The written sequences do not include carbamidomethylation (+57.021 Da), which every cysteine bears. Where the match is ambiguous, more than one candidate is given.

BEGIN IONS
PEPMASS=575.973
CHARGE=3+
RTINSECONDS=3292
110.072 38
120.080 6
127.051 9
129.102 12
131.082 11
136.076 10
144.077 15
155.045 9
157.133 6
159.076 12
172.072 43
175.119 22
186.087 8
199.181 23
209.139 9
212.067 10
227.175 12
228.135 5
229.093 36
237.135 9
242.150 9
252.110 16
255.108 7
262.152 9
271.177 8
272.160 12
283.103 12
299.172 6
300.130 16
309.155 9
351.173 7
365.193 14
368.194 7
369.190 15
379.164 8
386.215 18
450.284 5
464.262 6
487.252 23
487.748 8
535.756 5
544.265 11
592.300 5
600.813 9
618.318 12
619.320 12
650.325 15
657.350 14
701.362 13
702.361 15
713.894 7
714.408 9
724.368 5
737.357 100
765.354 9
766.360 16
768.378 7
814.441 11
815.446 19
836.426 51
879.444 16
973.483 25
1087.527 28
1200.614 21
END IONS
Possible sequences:
1) NGGALIINHVSYTPNR, probability 99%
Intensity explained: 67%; Cleavages seen: 12 of 15; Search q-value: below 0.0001; Precursor neutral mass: 1724.897 Da; Residues whose order the peaks leave open: N1-G2, Y12-T13, P14-N15
Assigned peaks: 110.072 = imm(H), 136.076 = imm(Y), 144.077 = a2, 155.045 = b2-NH3, 172.072 = b2, 175.119 = y1, 186.087 = internal GGA, 199.181 = internal LI-CO, 209.139 = internal HV-CO, 212.067 = b3-NH3, 227.175 = internal LI, 228.135 = internal IN, 229.093 = b3, 237.135 = internal HV, 242.150 = internal GAL, 252.110 = internal NH, 283.103 = b4-NH3, 299.172 = internal GGAL, 300.130 = b4, 365.193 = internal INH, 386.215 = y3, 464.262 = internal INHV, 535.756 = y9-NH3++, 544.265 = y9++, 592.300 = y10-NH3++, 600.813 = y10++, 650.325 = y5, 657.350 = y11++, 713.894 = y12++, 737.357 = y6, 836.426 = y7, 973.483 = y8, 1087.527 = y9, 1200.614 = y10

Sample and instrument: The material is from Solanum lycopersicum. The sample: strain: Micro-Tom; material: stamens from 10 mm floral buds. Protease for the digest: trypsin. Data were collected on Q Exactive.